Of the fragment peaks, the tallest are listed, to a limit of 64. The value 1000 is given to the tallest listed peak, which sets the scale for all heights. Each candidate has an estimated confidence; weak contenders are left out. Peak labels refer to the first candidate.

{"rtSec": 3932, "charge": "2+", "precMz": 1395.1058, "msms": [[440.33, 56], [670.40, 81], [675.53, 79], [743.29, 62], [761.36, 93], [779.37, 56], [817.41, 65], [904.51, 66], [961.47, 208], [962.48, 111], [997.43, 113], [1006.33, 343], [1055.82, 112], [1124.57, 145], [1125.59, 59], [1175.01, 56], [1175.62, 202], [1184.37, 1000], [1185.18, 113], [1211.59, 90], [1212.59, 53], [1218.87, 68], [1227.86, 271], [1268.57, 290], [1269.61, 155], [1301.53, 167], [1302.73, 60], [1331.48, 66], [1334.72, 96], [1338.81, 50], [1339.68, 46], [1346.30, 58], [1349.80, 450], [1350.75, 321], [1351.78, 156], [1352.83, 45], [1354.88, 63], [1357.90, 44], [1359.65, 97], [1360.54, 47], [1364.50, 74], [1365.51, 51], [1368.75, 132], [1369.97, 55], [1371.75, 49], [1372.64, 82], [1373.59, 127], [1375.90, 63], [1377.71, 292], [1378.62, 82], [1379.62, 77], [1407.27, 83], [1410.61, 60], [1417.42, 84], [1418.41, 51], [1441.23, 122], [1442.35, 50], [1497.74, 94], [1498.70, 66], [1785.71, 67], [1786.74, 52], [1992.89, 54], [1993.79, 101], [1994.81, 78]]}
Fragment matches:
mz,ion
440.33,y3
670.40,y5
817.41,y6
904.51,y7
961.47,y8
1124.57,y9
1211.59,y10
1268.57,y11
1497.74,y13
1785.71,y15
1006.33,y17^2
1055.82,y18^2
1184.37,y20^2
1227.86,y21^2
1301.53,y22^2
779.37,b7
1992.89,y17-H2O
1993.79,y17-NH3
1175.01,y20-H2O^2
761.36,b7-H2O
962.48,y8 M+1
1125.59,y9 M+1
1212.59,y10 M+1
1269.61,y11 M+1
1498.70,y13 M+1
1786.74,y15 M+1
1994.81,y17-NH3 M+1
Top candidate: TSFSPC[Carbamidomethyl]VPQC[Carbamidomethyl]QTQGSYGSFTEQHR, 0.99
Theoretical neutral mass: 2788.1970 Da; Precursor mass error: +0.0 ppm; From protein: Keratinocyte proline-rich protein (KPRP, Q5T749); Protein's organism: Homo sapiens; Observed mass: 2788.197 Da

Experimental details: organism=Homo sapiens. Digestion: trypsin. Method used for fragmentation: CID. Fragment tolerance: 0.5 m/z.